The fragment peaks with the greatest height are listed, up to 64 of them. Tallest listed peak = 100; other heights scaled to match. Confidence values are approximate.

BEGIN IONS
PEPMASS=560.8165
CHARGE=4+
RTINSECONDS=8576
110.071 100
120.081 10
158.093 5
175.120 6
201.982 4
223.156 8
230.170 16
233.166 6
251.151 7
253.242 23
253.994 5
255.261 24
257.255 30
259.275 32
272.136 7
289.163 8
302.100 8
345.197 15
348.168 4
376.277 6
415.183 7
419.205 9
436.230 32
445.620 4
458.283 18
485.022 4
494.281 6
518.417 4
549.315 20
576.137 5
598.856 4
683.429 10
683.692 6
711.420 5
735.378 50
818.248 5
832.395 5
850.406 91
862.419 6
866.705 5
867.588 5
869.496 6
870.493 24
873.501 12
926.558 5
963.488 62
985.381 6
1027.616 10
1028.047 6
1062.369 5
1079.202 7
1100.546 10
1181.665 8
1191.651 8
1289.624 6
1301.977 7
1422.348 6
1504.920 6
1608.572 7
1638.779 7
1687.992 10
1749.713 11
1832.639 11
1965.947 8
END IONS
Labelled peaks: 110.07 (H immonium) | 850.41 (y8) | 963.49 (y9) | 735.38 (y7) | 436.23 (y4) | 549.32 (y5) | 458.28 (b2) | 230.17 (whole tag) | 345.20 (b1) | 120.08 (F immonium) | 1100.55 (y10) | 683.43 (int. LPK[+229.1629]D) | 1027.62 (b5) | 419.21 (y4-NH3) | 289.16 (y3) | 223.16 (int. IH-CO) | 302.10 (int. DGE) | 251.15 (int. IH) | 415.18 (int. LDGE) | 272.14 (y3-NH3) | 175.12 (y1) | 158.09 (y1-NH3) | 832.40 (y8-H2O)
Proposed sequence: [+229.1629]-DLPK[+229.1629]DIHLDGELFGGR
Match confidence: confident
Competing matches: none in contention
Modifications: a TMT 6/10/11-plex tag on the N-terminus and a TMT 6/10/11-plex tag on K4 | Elemental formula: C95[13C]8H164N24[15N]2O29 | Calculated mass: 2239.2367 Da | Mass error: +0.1 ppm | Backbone bonds with an ion: 11 of 15 | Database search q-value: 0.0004 | From protein: Solute carrier family 66 member 2 (MGAL_10B059205, A0A8B6E042) | Protein positions: 547-562 | Precursor neutral mass: 2239.237 Da

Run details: The sample was prepared from Mytilus galloprovincialis. The proteins had been digested by trypsin. Instrument for these spectra: LTQ Orbitrap Elite.